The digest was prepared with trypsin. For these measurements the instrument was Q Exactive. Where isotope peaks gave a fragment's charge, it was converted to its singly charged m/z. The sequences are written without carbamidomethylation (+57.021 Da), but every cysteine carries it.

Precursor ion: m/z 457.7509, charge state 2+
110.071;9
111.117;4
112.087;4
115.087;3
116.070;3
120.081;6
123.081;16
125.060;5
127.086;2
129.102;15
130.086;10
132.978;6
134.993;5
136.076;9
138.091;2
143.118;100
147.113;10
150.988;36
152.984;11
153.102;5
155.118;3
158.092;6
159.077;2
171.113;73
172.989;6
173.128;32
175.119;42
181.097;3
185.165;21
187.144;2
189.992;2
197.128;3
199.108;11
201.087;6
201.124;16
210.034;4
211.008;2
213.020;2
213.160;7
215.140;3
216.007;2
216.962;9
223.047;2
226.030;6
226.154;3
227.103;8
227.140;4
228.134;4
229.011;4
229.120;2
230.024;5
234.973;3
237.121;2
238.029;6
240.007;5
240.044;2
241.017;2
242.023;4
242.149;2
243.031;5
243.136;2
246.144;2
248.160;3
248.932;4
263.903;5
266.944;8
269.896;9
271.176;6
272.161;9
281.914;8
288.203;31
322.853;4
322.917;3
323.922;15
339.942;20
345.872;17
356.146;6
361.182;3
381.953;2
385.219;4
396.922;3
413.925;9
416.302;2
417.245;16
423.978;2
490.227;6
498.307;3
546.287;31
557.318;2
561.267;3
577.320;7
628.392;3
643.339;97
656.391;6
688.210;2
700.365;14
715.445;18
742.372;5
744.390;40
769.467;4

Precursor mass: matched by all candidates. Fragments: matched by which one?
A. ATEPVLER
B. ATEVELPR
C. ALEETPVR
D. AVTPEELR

Option D.

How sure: near certain
Peak assignments: 112.087 (Imm-R-NH3), 143.118 (a(2)), 153.102 (b(2)-H2O), 158.092 (y(1)-NH3), 171.113 (b(2)), 173.128 (VT-CO internal), 175.119 (y(1)), 181.097 (TP-H2O internal), 199.108 (TP internal), 201.124 (VT internal), 215.140 (EL-CO internal), 227.103 (PE internal), 243.136 (EL internal), 271.176 (y(2)-NH3), 272.161 (b(3)), 288.203 (y(2)), 356.146 (PEE internal), 417.245 (y(3)), 546.287 (y(4)), 643.339 (y(5)), 744.390 (y(6))